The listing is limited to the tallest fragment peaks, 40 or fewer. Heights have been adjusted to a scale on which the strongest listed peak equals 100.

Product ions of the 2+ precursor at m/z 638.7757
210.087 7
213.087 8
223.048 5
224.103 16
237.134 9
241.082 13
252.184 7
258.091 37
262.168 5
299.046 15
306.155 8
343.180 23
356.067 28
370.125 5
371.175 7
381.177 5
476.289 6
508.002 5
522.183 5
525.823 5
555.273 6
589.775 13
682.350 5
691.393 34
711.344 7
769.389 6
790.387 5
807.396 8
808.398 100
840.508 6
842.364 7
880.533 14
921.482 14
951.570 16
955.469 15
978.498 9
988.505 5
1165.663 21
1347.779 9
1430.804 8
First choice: S(ph)MGLPTSDEQK(+4)
Certainty: 0.99
PTMs: phosphorylation on S1 and a SILAC label on K11 | Formula: C48H78[2H]4N13O23PS | Calculated monoisotopic mass: 1275.5356 Da | Precursor error: +1.0 ppm | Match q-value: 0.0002 | Measured neutral mass: 1275.537 Da | Order not fixed by the main ion series: T6-K11
Assignments: 711.34: y6; 808.40: y7; 921.48: y8; 978.50: y9; 555.27: y10^2; 299.05: b2; 356.07: b3; 262.17: y2-NH3; 790.39: y7-H2O; 258.09: b3-H3PO4; 371.18: b4-H3PO4

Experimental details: Biological source: Homo sapiens. The proteins had been digested by trypsin. The instrument was Q Exactive HF-X. Processing: isotope clusters collapsed and converted to charge 1; other peaks left as measured.